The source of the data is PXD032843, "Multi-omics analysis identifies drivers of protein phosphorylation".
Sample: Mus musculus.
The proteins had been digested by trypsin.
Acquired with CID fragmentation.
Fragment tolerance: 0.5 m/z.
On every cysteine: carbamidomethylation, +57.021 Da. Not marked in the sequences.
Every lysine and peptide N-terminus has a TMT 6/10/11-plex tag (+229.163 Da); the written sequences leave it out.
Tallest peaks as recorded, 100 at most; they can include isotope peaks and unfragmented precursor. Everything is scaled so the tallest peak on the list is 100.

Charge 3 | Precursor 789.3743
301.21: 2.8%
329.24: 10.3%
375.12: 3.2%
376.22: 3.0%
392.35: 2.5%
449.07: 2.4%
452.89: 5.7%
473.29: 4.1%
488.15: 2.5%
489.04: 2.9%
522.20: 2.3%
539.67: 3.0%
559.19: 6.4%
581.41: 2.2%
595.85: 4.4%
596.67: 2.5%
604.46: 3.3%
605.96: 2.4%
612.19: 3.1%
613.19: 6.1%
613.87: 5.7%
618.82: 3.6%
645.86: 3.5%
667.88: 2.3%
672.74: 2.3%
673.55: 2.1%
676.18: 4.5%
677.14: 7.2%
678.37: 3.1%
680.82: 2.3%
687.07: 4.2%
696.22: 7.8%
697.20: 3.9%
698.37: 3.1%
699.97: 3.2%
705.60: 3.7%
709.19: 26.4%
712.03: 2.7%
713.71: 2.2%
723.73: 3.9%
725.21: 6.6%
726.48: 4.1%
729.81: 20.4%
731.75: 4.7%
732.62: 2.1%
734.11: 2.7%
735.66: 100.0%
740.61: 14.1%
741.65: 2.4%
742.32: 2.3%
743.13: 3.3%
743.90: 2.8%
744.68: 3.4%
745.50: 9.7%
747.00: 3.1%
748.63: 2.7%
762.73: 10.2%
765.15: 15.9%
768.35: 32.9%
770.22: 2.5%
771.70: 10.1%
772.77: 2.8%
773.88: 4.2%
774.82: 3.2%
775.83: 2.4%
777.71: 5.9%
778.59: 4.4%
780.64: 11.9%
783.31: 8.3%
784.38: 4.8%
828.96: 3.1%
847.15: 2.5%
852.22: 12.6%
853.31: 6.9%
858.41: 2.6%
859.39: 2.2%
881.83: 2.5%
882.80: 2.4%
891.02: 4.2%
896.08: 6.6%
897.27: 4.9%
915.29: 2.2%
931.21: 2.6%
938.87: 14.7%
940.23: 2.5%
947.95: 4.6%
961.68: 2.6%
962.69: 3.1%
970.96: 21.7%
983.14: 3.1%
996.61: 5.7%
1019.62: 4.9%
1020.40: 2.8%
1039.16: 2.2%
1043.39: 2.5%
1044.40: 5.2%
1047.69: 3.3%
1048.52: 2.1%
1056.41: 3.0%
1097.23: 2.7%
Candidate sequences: {"VPGENGS[Phospho]PEM[Oxidation]FLSHALAER": 0.99}
Chemical formula: C96[13C]4H158N26[15N]O35PS
Calculated monoisotopic mass: 2365.0977 Da
Precursor mass error: +1.4 ppm
Share of listed intensity explained: 36%
Backbone bonds with an ion: 9 of 18
Source protein: Zinc fingers and homeoboxes protein 3 (Zhx3, Q8C0Q2)
Position in protein: 697-715
Taxon: Mus musculus
Neutral mass: 2365.101 Da
Order not fixed by the main ion series: G3-E4, N5-M10, L12-S13, A17-R19
Identified fragments:
- b11++, 735.66
- y12++ or b5-NH3, 709.19
- y17++, 970.96
- b7-H3PO4, 852.22
- b1, 329.24
- y14-H3PO4++, 771.70
- y7 or b6, 783.31
- y6, 696.22
- b7-H3PO4 isotope, 853.31
- y5, 559.19
- y6 isotope, 697.20
- y3, 375.12
- b4, 612.19
- y4, 488.15
- y9, 1043.39